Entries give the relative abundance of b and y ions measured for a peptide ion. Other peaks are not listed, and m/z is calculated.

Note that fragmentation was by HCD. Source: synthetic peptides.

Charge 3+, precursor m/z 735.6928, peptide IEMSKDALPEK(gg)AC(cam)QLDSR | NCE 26
175.119 [4] <y1>
243.134 [34] <b2>
262.151 [35] <y2>
374.174 [3] <b3>
377.178 [10] <y3>
461.206 [3] <b4>
490.262 [9] <y4>
546.267 [12] <y8^2+>
589.301 [3] <b5>
618.321 [14] <y5>
659.314 [100] <y10^2+>
678.845 [8] <b11^2+>
704.328 [9] <b6>
714.364 [5] <b12^2+>
715.856 [5] <y11^2+>
751.375 [4] <y12^2+>
775.365 [18] <b7>
778.351 [38] <y6>
808.888 [4] <y13^2+>
849.388 [45] <y7>
858.408 [3] <b14^2+>
872.936 [8] <y14^2+>
888.450 [68] <b8>
916.452 [22] <y15^2+>
972.464 [9] <b16^2+>
981.972 [42] <y16^2+>
985.502 [2] <b9>
1046.494 [13] <y17^2+>
1091.526 [9] <y8>
1114.545 [10] <b10>
1220.569 [3] <y9>
1317.622 [14] <y10>

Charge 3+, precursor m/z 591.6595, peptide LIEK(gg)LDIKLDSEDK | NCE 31
147.113 [8] <y1>
227.175 [19] <b2>
262.140 [15] <y2>
356.218 [3] <b3>
391.182 [1] <y3>
417.714 [6] <y7^2+>
474.256 [21] <y8^2+>
478.214 [12] <y4>
531.769 [3] <y9^2+>
588.311 [6] <y10^2+>
593.241 [9] <y5>
598.356 [3] <b4>
706.325 [22] <y6>
709.380 [25] <y11^2+>
711.440 [2] <b5>
773.902 [100] <y12^2+>
826.467 [7] <b6>
830.444 [37] <y13^2+>
834.420 [10] <y7>
939.551 [2] <b7>
947.504 [7] <y8>
1062.531 [9] <y9>
1175.615 [9] <y10>

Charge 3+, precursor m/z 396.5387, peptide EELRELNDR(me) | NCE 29
189.135 [60] <y1>
259.092 [2] <b2>
304.162 [26] <y2>
408.720 [71] <y6^2+>
418.204 [100] <y3>
465.262 [88] <y7^2+>
528.278 [1] <b4>
529.783 [22] <y8^2+>
531.289 [13] <y4>
660.331 [11] <y5>

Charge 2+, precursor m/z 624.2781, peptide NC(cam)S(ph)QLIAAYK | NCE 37
147.113 [97] <y1>
275.081 [24] <b2>
310.176 [78] <y2>
381.213 [49] <y3>
452.250 [100] <y4>
565.334 [69] <y5>
678.419 [32] <y6>
683.222 [6] <b5>
806.477 [12] <y7>